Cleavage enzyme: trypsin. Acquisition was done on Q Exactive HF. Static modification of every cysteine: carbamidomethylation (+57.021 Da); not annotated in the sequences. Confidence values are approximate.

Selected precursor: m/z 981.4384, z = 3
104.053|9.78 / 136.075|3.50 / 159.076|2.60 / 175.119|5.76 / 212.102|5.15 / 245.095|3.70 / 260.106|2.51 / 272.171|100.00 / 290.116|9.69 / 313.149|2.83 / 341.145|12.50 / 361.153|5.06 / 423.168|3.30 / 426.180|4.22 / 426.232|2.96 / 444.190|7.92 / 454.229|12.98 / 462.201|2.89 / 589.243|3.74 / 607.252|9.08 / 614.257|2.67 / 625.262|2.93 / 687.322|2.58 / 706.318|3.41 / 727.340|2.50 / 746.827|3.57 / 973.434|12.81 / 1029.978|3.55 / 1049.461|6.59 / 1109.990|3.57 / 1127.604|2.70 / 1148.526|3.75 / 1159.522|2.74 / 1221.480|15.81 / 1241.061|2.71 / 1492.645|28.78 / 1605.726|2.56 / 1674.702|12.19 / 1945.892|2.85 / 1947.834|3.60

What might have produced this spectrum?
SAMATYVCLPNELPCSVSSSTHYDPR
Assignment confidence: almost certain

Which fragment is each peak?
m/z 272.171: y2
m/z 1492.645: y13
m/z 454.229: int. LPNE
m/z 973.434: y17++
m/z 341.145: int. PNE
m/z 104.053: Imm-M
m/z 290.116: b3
m/z 607.252: b6-H2O
m/z 444.190: b5-H2O
m/z 1049.461: y9
m/z 175.119: y1
m/z 212.102: int. PN
m/z 361.153: b4
m/z 1148.526: y10
m/z 746.827: y13++
m/z 1109.990: y19++
m/z 1029.978: y18++
m/z 136.075: Imm-Y
m/z 706.318: b7-H2O
m/z 423.168: int. YVC
m/z 625.262: b6
m/z 462.201: b5
m/z 1159.522: y20++
m/z 1241.061: y21++
m/z 159.076: b2
m/z 687.322: y5
m/z 1605.726: y14
m/z 260.106: int. VC

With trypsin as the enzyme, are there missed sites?
No, none.